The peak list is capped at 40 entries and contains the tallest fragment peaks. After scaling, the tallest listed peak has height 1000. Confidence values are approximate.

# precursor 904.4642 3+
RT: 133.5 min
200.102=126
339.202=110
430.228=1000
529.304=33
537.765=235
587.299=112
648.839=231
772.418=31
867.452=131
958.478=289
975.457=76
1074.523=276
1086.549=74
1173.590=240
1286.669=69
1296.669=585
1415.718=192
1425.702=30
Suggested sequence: AQISDKTC(cam)AVVIEPIQGESGVVPADK - 90%
Formula: C116H195N31O41S; Calculated monoisotopic mass: 2710.3847 Da; Precursor error: -5.2 ppm; Intensity explained: 97%; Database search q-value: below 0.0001; Protein match: Acetylornithine aminotransferase (argD, P59319); Protein positions: 181-206; Species: Pseudomonas putida; Observed mass: 2710.371 Da
Annotation: 200.10 b2; 339.20 int(PIQ); 430.23 y4; 529.30 y5; 537.77 b10(2+); 587.30 b11(2+); 648.84 y13(2+); 772.42 y8; 958.48 y10; 975.46 b9; 1074.52 b10; 1086.55 y11; 1173.59 b11; 1286.67 b12; 1296.67 y13; 1415.72 b13; 1425.70 y14

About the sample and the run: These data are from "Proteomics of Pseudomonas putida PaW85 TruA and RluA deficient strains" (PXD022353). The sample material stems from Pseudomonas putida KT2440. Sample details: strain: PaW85 (KT2440 isogenic); material: whole cells; genotype: wild type; medium: M9 glucose + casamino acids; time: mid-log phase. Protein cleavage by trypsin. Data acquired on LTQ Orbitrap XL.